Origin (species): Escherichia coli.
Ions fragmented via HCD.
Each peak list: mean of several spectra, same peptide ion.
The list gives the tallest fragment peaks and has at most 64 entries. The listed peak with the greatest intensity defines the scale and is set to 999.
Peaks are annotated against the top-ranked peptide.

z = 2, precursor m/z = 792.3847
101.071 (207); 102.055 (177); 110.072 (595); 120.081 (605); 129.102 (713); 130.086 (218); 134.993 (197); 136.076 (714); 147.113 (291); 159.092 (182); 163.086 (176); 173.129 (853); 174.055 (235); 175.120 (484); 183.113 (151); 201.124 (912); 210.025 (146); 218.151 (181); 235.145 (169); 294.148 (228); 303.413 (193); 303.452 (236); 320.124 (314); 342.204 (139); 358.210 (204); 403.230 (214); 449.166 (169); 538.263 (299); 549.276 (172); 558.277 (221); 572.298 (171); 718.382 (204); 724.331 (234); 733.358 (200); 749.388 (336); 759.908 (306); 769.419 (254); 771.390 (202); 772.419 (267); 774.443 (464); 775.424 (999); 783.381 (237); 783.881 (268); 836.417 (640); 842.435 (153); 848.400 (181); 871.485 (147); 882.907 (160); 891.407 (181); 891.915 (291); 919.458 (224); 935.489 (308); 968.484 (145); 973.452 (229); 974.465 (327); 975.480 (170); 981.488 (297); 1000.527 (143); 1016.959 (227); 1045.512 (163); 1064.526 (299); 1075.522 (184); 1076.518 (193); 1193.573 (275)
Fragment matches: Imm-E (102.055); y_1-H2O (129.102); y_1-NH3 (130.086); y_1 (147.113); Imm-W (159.092); a_2 (173.129); b_2-H2O (183.113); b_2 (201.124); y_2 (294.148); int LDI (342.204); int W(kyn)EE (449.166); y_7 (749.388); y_8-CH4SO (772.419); parent-H2O++ (783.381); parent-H2O++ isotope (783.881); y_8 (836.417); y_9-CH4SO (871.485); y_9 (935.489); y_10-CH4SO (1000.527); y_10 (1064.526); y_11 (1193.573)
Interpretation: TVW(kyn)EEVSGGLDIM(ox)K
Estimated probability: 0.99
Calculated monoisotopic mass: 1582.7549 Da
Intensity explained: 37%
Cleavages seen: 8 of 13
Residues the ladder does not order: T1-V2, G8-I12